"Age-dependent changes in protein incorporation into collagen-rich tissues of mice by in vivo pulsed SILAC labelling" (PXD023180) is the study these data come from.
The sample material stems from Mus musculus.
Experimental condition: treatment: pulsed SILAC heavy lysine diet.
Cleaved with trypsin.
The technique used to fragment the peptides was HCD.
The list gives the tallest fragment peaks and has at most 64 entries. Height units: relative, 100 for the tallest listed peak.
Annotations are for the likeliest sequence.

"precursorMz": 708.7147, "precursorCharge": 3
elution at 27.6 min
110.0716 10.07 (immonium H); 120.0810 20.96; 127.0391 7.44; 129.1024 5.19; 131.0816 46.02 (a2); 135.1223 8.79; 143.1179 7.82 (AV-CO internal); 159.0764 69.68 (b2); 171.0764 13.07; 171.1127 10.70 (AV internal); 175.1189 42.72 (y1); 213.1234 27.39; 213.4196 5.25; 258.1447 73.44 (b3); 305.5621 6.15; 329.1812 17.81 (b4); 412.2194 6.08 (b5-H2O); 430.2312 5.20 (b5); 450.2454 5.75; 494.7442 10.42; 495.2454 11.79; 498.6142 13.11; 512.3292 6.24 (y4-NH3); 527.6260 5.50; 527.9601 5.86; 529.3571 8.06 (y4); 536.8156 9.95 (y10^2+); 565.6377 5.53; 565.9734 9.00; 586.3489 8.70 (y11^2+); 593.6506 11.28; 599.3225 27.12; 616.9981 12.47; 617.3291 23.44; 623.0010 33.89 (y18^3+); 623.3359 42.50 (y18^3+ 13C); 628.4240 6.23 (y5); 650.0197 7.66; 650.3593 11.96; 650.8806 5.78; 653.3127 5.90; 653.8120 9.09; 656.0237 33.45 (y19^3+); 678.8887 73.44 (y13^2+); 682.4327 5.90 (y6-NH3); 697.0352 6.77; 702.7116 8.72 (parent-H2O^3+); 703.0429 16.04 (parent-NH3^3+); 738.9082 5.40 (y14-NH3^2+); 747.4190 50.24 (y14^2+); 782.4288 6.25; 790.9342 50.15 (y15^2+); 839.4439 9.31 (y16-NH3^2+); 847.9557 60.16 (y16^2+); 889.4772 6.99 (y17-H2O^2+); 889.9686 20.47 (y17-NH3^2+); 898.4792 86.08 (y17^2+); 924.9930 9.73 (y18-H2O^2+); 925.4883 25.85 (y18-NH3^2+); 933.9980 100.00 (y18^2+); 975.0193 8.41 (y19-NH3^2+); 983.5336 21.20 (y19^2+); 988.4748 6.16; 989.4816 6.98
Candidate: SAVATNSHGQVSTNAAVVVRR
ID confidence: high, 99%
Backbone bonds with an ion: 12 of 20 | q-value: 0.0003 | Species: Mus musculus | Specificity: one end was not made by the enzyme | Order not shown by the fragments: S1-A2, G9-Q10, S12-A16, V18-R20